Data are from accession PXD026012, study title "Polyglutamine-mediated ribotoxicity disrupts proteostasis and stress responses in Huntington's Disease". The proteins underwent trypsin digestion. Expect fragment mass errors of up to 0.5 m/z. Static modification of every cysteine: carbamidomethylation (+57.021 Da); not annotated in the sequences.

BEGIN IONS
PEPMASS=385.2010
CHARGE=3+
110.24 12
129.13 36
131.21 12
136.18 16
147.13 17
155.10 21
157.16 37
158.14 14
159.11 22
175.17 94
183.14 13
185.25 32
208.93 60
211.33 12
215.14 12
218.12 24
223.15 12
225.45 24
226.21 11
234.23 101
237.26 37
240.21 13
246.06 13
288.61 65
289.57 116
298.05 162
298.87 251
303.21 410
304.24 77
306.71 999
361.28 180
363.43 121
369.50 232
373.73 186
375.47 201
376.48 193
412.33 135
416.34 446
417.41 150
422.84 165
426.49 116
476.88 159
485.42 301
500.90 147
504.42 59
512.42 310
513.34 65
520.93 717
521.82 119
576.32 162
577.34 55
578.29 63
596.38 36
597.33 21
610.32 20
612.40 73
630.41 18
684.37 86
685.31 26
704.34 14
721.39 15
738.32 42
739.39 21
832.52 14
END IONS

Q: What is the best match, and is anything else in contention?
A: LAHQQCLQR
Assignment confidence: 99%

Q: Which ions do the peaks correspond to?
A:
y1+ 175.17
y2+ 303.21
y3+ 416.34
y3++ 208.93
y4+ 576.32
y4++ 288.61
y7++ 485.42
y8++ 520.93
b2+ 185.25
b5+ 578.29
b5++ 289.57
b6+ 738.32
b7++ 426.49
y3+ isotope 417.41
y4+ isotope 577.34
b6+ isotope 739.39